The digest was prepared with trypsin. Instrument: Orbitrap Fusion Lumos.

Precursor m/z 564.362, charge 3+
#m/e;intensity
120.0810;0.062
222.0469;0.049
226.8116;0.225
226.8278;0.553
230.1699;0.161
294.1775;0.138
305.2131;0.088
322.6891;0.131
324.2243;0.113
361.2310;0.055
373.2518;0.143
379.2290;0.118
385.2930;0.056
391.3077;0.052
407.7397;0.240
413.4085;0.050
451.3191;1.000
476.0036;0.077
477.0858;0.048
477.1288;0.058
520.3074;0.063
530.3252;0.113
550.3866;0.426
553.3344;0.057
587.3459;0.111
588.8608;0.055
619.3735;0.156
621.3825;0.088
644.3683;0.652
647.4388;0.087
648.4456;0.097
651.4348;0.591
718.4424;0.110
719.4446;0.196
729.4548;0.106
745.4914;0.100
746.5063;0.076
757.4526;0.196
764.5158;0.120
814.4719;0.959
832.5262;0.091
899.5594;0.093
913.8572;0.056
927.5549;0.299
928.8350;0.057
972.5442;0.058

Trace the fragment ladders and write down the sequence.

Given a precursor m/z of 564.362 and a charge of 3+, the neutral mass equals 1690.064 Da.

y ladder (C-terminus first), start = water + proton (19.018):
y1 451.3191: +432.3013 = K(+304.21)
y2 550.3866: +99.0675 = V
y3 651.4348: +101.0482 = T
y4 764.5158: +113.0810 = L/I
Gap between the last y ion and the whole peptide (MH+): 926.56 = a gap (residues unknown)

b ions in order from the N-terminus, measured from a proton (1.007):
b2 530.3252: +529.3179 = a gap (could be P + Q, after taking off the terminal +304.21, in either order)
b3 587.3459: +57.0207 = G
b4 644.3683: +57.0224 = G
b5 757.4526: +113.0843 = L/I
b6 814.4719: +57.0193 = G
b7 927.5549: +113.0830 = L/I

What the steps support is {529.3179}GGLGLLTVK(+304.21); they leave the rest open. L stands for leucine or isoleucine, which have the same mass.

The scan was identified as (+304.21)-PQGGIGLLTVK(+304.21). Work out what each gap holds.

529.3179 Da is (+304.21)-PQ, whose residues add up to 529.318.
Its calculated mass is 1690.064 Da, and the precursor gives 1690.064.

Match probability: 0.99
Matched peaks:
305.21: tag ion
451.32: y1
530.33: b2
550.39: y2
587.35: b3
644.37: b4
651.43: y3
729.45: a5
746.51: y4-H2O
757.45: b5
764.52: y4
814.47: b6
899.56: a7
927.55: b7